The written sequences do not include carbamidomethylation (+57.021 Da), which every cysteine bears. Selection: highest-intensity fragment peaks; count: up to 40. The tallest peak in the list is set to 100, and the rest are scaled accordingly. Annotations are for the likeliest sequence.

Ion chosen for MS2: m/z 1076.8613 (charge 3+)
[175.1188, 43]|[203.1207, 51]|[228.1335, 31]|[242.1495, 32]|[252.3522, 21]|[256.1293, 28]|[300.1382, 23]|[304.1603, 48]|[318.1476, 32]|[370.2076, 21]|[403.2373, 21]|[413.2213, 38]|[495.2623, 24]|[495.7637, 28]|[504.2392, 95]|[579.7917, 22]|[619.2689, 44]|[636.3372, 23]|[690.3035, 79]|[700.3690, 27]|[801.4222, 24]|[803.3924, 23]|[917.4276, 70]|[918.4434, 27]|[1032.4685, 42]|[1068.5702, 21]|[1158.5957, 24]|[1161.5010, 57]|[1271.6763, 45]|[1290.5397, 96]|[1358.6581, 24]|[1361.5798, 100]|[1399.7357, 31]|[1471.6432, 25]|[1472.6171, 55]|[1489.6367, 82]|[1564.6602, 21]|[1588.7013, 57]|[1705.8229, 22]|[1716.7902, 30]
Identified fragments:
  175.1188 y1+ +R
  304.1603 y2+ +E
  504.2392 y4+ +AE
  619.2689 y5+ +D
  690.3035 y6+ +A
  803.3924 y7+ +L
  917.4276 y8+ +N
  1032.4685 y9+ +D
  1161.5010 y10+ +Q(+0.98)
  1290.5397 y11+ +E
  1361.5798 y12+ +A
  1489.6367 y13+ +Q
  1588.7013 y14+ +V
  1716.7902 y15+ +Q
  318.1476 b3+ +MVS
  801.4222 b7+
  1158.5957 b10+ +KND
  579.7917 b10++
  1271.6763 b11+ +L
  636.3372 b11++
  1399.7357 b12+ +Q
  700.3690 b12++
  1471.6432 y13-H2O+
  1472.6171 y13-NH3+
  300.1382 b3-H2O+
  413.2213 b4-H2O+
  203.1207 a2+
  228.1335 int. QV
  242.1495 int. LQ
  370.2076 int. QLQ
Top candidate: MVSLLQEKNDLQLQVQAEQ(+0.98)DNLADAEER, 99%
Modifications: deamidation on Q19
Formula: C134H222N38O52S
Share of listed intensity explained: 85%
Bonds covered: 19 of 27
Protein match: Myosin-7 (MYH7, P12883)
Protein positions: 877-904

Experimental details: The material is from Homo sapiens. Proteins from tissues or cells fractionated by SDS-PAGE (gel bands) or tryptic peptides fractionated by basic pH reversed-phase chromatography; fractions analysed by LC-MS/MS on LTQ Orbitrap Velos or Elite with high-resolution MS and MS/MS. Sample conditions: clinical group: histologically normal; time: fetal; material: heart; extract: basic reversed-phase peptide fractionation; method: basic reversed-phase fractionation, LTQ Orbitrap Elite; fraction: 03. Protein digestion was performed with trypsin. Dissociation method: HCD.